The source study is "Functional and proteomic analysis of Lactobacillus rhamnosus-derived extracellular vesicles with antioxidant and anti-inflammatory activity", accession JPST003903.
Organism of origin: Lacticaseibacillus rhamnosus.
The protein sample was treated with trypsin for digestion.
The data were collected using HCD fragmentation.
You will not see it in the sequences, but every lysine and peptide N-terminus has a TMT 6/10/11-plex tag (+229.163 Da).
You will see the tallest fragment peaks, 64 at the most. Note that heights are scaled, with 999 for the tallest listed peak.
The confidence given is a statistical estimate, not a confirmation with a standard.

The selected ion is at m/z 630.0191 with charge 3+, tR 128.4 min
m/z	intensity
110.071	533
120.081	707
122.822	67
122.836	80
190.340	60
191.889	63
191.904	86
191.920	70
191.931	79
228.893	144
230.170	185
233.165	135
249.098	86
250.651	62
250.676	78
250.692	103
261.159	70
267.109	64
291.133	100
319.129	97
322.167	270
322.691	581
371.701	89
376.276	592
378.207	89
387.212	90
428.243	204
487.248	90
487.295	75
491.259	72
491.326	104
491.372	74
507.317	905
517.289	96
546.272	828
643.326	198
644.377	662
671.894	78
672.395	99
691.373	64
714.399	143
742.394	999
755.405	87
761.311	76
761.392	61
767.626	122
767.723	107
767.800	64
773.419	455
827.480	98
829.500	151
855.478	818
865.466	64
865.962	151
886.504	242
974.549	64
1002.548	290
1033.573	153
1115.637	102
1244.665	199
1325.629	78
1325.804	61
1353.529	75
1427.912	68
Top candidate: SNDPVLFLEHMK [0.99]
Modified residues: only the fixed ones; Elemental formula: C80[13C]8H140N18[15N]2O23S; Share of listed intensity explained: 76%; Neutral mass: 1887.035 Da
Interpreted peaks:
- 110.07: imm H
- 120.08: imm F
- 230.17: tag ion
- 233.17: LF-CO internal
- 249.10: EH-H2O internal
- 261.16: LF internal
- 267.11: EH internal
- 322.69: y3++
- 376.28: y1
- 378.21: y4-H2O++
- 387.21: y4++
- 507.32: y2
- 517.29: y6++
- 546.27: b3
- 643.33: b4
- 644.38: y3
- 671.89: y9++
- 672.40: y9++ isotope
- 691.37: b10++
- 714.40: a5
- 742.39: b5
- 755.41: y4-H2O
- 773.42: y4
- 827.48: a6
- 855.48: b6
- 886.50: y5
- 974.55: a7
- 1002.55: b7
- 1033.57: y6
- 1115.64: b8
- 1244.67: b9